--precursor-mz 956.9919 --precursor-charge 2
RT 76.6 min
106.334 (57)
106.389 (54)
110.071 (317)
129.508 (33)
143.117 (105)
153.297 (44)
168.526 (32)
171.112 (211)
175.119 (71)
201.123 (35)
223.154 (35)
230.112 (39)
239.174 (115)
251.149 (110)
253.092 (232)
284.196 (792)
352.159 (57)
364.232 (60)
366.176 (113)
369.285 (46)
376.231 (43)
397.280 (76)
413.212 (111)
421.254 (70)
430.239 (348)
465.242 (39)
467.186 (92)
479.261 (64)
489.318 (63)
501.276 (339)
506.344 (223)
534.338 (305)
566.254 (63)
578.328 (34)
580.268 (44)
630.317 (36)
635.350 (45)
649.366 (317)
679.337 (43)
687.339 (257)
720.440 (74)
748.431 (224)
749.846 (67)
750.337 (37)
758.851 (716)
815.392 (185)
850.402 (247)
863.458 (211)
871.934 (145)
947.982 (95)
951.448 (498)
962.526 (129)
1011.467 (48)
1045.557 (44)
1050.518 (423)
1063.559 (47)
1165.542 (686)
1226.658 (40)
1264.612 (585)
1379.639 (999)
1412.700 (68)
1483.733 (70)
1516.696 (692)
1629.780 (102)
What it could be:
1. GILLHDVDVTYGEAPGTR, 0.99
Modifications: none | Precursor mass error: +0.1 ppm | Intensity explained: 92% | Backbone bonds with an ion: 14 of 17 | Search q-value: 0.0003 | Organism: Blautia producta | Measured neutral mass: 1911.969 Da
Matched peaks: y1 +R 175.12, y4 +PGT 430.24, y5 +A 501.28, y6 +E 630.32, y7 +G 687.34, y8 +Y 850.40, y9 +T 951.45, y10 +V 1050.52, y11 +D 1165.54, y12 +V 1264.61, y13 +D 1379.64, y14 +H 1516.70, y14(2+) 758.85, y15 +L 1629.78, y15(2+) 815.39, y16(2+) +L 871.93, b2 +GI 171.11, b3 +L 284.20, b4 +L 397.28, b5 +H 534.34, b6 +D 649.37, b7 +V 748.43, b8 +D 863.46, b9 +V 962.53, b13 1412.70, b14 +A 1483.73, y4-17 413.21, y14-18(2+) 749.85, y14-17(2+) 750.34, b10-18 1045.56, a2 143.12, a4 369.29, a5 506.34, a7 720.44, prec-18(2+) 947.98, internal-VT 201.12, internal-LH-28 223.15, internal-LH 251.15, internal-HD 253.09, internal-HDV 352.16, internal-LLH 364.23, internal-LHD 366.18, internal-LHDV 465.24, internal-HDVD 467.19, internal-LLHD 479.26, Imm-H 110.07

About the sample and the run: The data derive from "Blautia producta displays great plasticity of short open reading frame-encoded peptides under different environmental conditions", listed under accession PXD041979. Sample: Blautia producta ATCC 27340 = DSM 2950. The sample: strain: DSM 2950; genome: CP039126; material: cells; time: exponential phase; medium: YCFA; extract: low-molecular-weight fraction, basic depletion (ACN/TEAB). Enzyme used for proteolysis: trypsin. Peptides were fragmented with HCD.